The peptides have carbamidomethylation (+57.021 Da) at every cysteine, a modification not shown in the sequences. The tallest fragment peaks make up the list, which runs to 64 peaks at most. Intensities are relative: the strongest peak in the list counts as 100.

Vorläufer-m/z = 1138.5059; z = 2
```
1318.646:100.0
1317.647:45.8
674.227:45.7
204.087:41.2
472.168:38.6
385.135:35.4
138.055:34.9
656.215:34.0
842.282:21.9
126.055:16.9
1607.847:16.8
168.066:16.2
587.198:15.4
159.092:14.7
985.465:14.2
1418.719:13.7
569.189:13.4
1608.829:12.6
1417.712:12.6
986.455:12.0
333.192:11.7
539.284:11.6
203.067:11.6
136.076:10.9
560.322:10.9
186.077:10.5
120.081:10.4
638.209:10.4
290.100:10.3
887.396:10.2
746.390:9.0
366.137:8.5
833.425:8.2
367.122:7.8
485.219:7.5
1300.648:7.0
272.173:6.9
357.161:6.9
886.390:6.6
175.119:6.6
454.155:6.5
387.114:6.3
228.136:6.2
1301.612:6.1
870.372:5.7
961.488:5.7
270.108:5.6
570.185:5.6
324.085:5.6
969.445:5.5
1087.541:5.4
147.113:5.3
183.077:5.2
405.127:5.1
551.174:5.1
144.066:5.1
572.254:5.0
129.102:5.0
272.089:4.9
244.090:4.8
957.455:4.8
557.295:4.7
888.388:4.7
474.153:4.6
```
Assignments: {"147.11": "y1", "333.19": "y2", "560.32": "y5", "833.43": "y7", "961.49": "y8", "1317.65": "y11", "183.08": "b2", "270.11": "b3", "385.14": "b4", "472.17": "b5", "587.20": "b6", "674.23": "b7", "129.10": "y1-H2O", "367.12": "b4-H2O", "454.16": "b5-H2O", "569.19": "b6-H2O", "656.22": "b7-H2O", "228.14": "int. GAV", "272.09": "int. SDS-H2O", "290.10": "int. SDS", "357.16": "int. PMQ", "405.13": "int. SDSD", "485.22": "int. PMQQ", "572.25": "int. PMQQS", "159.09": "imm W"}
Peptide: [Gln->pyro-Glu]-QASDSDSWVPMQQSWGAVWK - 0.99
Mods: cyclisation to pyroglutamate on the N-terminus; Chemical formula: C102H142N26O32S; Cleavages seen: 12 of 19; Protein: Expansin-B2 (OLEA9_A033227, A0A8S0QP76); Position in protein: 204-223; Protein's organism: Olea europaea; Observed mass: 2274.997 Da; Residues the ladder does not order: Q1-A2, W8-V9, P10-Q12, S14-W15, G16-V18

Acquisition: Source species: Olea europaea subsp. europaea. Conditioned medium centrifuged, filtered (0.45/0.22 µm), lyophilized, TCA/acetone precipitated (or loaded directly), S-Trap trypsin digestion, C18 StageTip cleanup; nanoLC on 50 cm C18, 90 min gradient, Orbitrap Exploris 240 positive DDA top20 HCD. Sample conditions: strain: cultivar Galega vulgar, embryogenic line; material: conditioned culture medium (secretome). Peptides were generated by digestion with trypsin. Which instrument? Orbitrap Exploris 240.